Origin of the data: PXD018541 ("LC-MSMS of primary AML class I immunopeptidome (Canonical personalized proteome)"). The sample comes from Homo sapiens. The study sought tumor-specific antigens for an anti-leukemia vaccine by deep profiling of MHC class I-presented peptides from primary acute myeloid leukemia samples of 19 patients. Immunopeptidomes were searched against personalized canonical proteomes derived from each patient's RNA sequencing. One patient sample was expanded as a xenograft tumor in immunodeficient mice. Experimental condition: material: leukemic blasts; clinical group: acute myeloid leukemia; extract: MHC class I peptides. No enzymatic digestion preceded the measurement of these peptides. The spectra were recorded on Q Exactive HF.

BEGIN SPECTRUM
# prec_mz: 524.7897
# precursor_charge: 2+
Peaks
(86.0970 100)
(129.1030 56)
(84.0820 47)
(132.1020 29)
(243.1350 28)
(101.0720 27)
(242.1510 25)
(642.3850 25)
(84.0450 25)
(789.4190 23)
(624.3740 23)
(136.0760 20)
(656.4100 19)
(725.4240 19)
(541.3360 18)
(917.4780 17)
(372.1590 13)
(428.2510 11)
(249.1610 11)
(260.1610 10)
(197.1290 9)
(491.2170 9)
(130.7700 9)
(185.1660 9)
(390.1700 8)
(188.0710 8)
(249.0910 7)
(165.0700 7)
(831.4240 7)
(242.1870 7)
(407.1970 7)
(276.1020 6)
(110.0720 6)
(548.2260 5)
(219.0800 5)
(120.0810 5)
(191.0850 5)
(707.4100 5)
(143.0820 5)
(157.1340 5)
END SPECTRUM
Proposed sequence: KLGELTM(ox)QL
Reliability: very high, 99%
Error: +1.3 ppm
Backbone bonds with an ion: 6 of 8
Neutral mass: 1047.565 Da
Stretches of unproven order: K1-L2, G3-E4
Peak annotations:
86.10: Imm-L/I
84.08: Imm-K-NH3
132.10: y1
243.14: y2-NH3
101.07: Imm-Q
242.15: y2-H2O
642.39: b6
84.05: Imm-E-H2O
789.42: b7
624.37: b6-H2O
725.42: b7-CH4SO
541.34: b5
917.48: b8
428.25: b4
260.16: y2
491.22: y4-NH3
390.17: y3-NH3
249.09: TM(ox) internal
242.19: b2
407.20: y3
276.10: M(ox)Q internal